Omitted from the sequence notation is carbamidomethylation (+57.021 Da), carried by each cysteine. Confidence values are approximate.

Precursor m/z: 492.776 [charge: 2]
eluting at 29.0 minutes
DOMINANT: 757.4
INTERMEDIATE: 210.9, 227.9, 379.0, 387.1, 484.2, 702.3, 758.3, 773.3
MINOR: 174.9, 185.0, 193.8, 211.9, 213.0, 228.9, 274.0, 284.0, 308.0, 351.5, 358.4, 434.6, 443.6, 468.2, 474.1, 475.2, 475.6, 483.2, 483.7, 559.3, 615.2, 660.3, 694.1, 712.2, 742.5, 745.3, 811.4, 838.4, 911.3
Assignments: y7 = 757.4, y7++ = 379.0, b2 +VQ = 227.9, b2-NH3 = 210.9, precursor-H2O++ = 483.7, y7 iso1 = 758.3
Match: VQPGEVLSR (prob. 98%)
Modified residues: none; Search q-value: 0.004; Observed mass: 983.537 Da

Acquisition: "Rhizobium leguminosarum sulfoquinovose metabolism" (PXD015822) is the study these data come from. The material is from Rhizobium cf. leguminosarum. Experimental condition: material: whole cell lysate; treatment: sulfoquinovose. Digestion protease: trypsin. Spectra were recorded on LTQ Orbitrap Elite using CID fragmentation. Fragment m/z values are accurate only to about 0.5.